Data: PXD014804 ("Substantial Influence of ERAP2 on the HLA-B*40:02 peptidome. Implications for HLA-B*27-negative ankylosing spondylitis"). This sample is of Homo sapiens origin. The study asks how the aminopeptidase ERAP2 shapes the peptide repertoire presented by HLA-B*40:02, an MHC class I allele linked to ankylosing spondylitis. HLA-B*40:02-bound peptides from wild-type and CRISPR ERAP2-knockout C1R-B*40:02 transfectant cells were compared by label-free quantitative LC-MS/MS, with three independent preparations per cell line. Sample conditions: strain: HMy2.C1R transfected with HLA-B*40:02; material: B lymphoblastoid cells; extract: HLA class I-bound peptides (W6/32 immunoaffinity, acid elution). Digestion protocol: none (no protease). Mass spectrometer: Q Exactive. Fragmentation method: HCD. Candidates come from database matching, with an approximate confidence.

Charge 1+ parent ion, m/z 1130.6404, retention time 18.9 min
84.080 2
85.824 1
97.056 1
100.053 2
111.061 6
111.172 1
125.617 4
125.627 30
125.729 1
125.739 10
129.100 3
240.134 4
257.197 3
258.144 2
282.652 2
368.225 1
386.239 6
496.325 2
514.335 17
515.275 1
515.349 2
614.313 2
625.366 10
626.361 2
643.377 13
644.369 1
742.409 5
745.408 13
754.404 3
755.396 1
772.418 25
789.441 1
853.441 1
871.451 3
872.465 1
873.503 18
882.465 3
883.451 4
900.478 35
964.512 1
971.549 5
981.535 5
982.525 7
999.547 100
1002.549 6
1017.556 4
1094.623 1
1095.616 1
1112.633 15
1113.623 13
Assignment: KEKKEEQVI (confident, 99%)
PTMs: none
Chemical formula: C49H87N13O17
Theoretical neutral mass: 1129.6343 Da
Precursor mass error: -1.0 ppm
Cleavages seen: 8 of 8
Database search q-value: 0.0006
Peak identities: imm K-NH3 at 84.08, internal-KK at 257.20, b2 at 258.14, b3 at 386.24, b4-H2O at 496.33, b4 at 514.34, b5-H2O at 625.37, b5 at 643.38, y6 at 745.41, b6-H2O at 754.40, b6-NH3 at 755.40, b6 at 772.42, y7 at 873.50, b7-H2O at 882.47, b7-NH3 at 883.45, b7 at 900.48, a8 at 971.55, b8-H2O at 981.54, b8-NH3 at 982.53, b8 at 999.55, y8 at 1002.55, precursor-H2O at 1112.63, precursor-NH3 at 1113.62